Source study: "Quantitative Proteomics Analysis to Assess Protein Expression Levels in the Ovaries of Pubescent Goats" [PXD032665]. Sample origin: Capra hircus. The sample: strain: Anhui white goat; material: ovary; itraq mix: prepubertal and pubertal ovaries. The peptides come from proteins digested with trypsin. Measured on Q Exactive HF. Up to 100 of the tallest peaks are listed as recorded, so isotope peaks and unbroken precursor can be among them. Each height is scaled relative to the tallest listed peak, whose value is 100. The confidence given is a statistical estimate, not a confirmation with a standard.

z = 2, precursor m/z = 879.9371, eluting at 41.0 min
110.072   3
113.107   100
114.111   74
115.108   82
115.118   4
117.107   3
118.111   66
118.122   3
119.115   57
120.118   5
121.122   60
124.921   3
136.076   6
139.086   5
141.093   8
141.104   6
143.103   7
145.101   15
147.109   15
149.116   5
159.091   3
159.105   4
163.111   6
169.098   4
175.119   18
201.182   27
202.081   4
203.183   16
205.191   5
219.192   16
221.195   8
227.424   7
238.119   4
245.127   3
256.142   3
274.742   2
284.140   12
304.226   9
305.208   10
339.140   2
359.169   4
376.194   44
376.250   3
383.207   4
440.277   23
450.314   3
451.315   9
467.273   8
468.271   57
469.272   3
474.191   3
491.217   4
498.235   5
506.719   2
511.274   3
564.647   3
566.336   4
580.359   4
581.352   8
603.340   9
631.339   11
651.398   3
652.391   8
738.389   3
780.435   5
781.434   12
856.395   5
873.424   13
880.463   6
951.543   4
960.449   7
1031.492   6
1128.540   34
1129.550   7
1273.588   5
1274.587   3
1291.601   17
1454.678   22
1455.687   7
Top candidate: [iTRAQ8plex]-YYPASPWVDNSR
Confidence: 99%
Modifications: an iTRAQ 8-plex tag on the N-terminus
Molecular formula: C74[13C]7H115N20[15N]O23
Theoretical neutral mass: 1757.8680 Da
Intensity explained: 72%
Bonds covered: 8 of 11
Neutral mass: 1757.860 Da
Ion assignments:
| m/z | ion |
|---|---|
| 113.107 | tag reporter |
| 114.111 | tag reporter |
| 115.108 | tag reporter |
| 115.118 | tag reporter |
| 117.107 | tag reporter |
| 118.111 | tag reporter |
| 118.122 | tag reporter |
| 119.115 | tag reporter |
| 120.118 | tag reporter |
| 121.122 | tag reporter |
| 136.076 | imm. Y |
| 141.104 | internal PA-CO |
| 159.091 | imm. W |
| 169.098 | internal PA |
| 175.119 | y1 |
| 202.081 | internal NS |
| 245.127 | y2-NH3 |
| 256.142 | internal PW-CO |
| 284.140 | internal PW |
| 359.169 | y3-NH3 |
| 376.194 | y3 |
| 383.207 | internal PWV |
| 440.277 | a1 |
| 468.271 | b1 |
| 469.272 | b1 13C |
| 474.191 | y4-NH3 |
| 491.217 | y4 |
| 498.235 | internal PWVD |
| 603.340 | a2 |
| 631.339 | b2 |
| 856.395 | y7-NH3 |
| 873.424 | y7 |
| 960.449 | y8 |
| 1031.492 | y9 |
| 1128.540 | y10 |
| 1129.550 | y10 13C |
| 1273.588 | y11-H2O |
| 1274.587 | y11-H2O 13C |
| 1291.601 | y11 |
Probably co-isolated: [iTRAQ8plex]-YLAEVAAGDDK[iTRAQ8plex] [z=2] - y1 451.315, y4 738.389, b4 781.434, y6 880.463, b6 951.543